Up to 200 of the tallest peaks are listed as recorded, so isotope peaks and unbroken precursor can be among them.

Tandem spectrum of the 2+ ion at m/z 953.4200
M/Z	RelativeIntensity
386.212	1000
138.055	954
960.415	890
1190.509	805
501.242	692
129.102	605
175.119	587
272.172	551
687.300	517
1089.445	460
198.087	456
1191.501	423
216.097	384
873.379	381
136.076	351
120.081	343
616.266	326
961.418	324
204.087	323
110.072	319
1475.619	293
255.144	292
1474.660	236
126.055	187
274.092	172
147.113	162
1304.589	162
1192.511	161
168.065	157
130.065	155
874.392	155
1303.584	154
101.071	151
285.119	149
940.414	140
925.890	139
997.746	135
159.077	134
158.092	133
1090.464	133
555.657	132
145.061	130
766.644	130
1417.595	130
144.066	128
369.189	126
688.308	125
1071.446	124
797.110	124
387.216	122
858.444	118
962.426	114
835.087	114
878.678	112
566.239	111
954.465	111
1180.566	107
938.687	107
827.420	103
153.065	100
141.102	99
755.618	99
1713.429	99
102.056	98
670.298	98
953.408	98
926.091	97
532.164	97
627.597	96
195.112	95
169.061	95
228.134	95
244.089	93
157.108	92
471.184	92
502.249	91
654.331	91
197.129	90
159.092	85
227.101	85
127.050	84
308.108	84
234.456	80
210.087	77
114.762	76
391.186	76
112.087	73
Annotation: Q immonium at 101.071, E immonium at 102.056, R-NH3 immonium at 112.087, b2-H2O at 127.050, b2 at 145.061, y1-H2O at 157.108, y1-NH3 at 158.092, int. SA at 159.077, W immonium at 159.092, y1 at 175.119, b3-H2O at 198.087, b3 at 216.097, int. NL at 228.134, y2-NH3 at 255.144, y2 at 272.172, b4-H2O at 285.119, y3-NH3 at 369.189, y3 at 386.212, y3 isotope at 387.216, b6-NH3 at 471.184, y4 at 501.242, y4 isotope at 502.249, y5 at 616.266, y6 at 687.300, y6 isotope at 688.308, y7 at 873.379, y8 at 960.415, y8 isotope at 961.418, y8 2nd isotope at 962.426, y9-H2O at 1071.446, y9 at 1089.445, y10 at 1190.509, y11 at 1303.584, y11 isotope at 1304.589, y13 at 1474.660
Likeliest peptide: GSASQGNLTESWADDNPR isolated at M+1
Conf.: more likely than not
Alternatives: GSASQ[+0.9840]GNLTESWADDNPR (less likely)
The extra dalton could be deamidation or an isotope peak.
Taxon: Homo sapiens

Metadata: The sample derives from Homo sapiens. Cytoplasmic protein fraction of PBMCs, tryptic digest, shotgun LC-MS/MS on a Q Exactive. Experimental condition: material: peripheral blood mononuclear cells; treatment: inflammatory stimulation plus dexamethasone; extract: cytoplasmic proteins. Protease used: trypsin. Which fragmentation method? HCD.